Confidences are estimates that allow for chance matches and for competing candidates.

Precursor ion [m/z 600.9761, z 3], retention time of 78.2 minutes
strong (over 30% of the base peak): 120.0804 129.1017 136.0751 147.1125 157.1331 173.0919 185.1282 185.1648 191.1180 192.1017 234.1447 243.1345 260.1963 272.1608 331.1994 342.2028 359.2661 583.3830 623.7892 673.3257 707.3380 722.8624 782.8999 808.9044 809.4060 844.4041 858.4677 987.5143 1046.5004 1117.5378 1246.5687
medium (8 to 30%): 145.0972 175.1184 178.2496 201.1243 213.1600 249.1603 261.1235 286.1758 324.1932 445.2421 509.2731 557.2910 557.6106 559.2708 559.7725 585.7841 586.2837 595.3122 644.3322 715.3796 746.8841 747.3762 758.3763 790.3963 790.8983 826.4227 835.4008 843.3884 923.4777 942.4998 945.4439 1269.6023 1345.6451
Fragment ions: 147.1125: y1; 234.1447: y2; 331.1994: y3; 445.2421: y4; 707.3380: y6; 844.4041: y7; 945.4439: y8; 1046.5004: y9; 1117.5378: y10; 559.2708: y10(2+); 1246.5687: y11; 623.7892: y11(2+); 1345.6451: y12; 673.3257: y12(2+); 722.8624: y13(2+); 758.3763: y14(2+); 808.9044: y15(2+); 185.1282: b2; 286.1758: b3; 129.1017: y1-H2O; 157.1331: a2; 272.1608: int TAV; 120.0804: immonium F; 559.7725: y10(2+) M+1; 809.4060: y15(2+) M+1
First choice: LATAVVEATTHFDNPSK (confident, 99%)
Mods: none | Monoisotopic mass: 1799.9054 Da | Mass error: +0.6 ppm | Share of listed intensity explained: 45% | Bonds covered: 14 of 16 | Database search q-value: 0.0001 | Observed mass: 1799.906 Da | Stretches of unproven order: L1-A2, F12-D13

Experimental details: Sample conditions: organism: Saccharomyces cerevisiae. The digestion used trypsin. MS/MS fragmentation: HCD.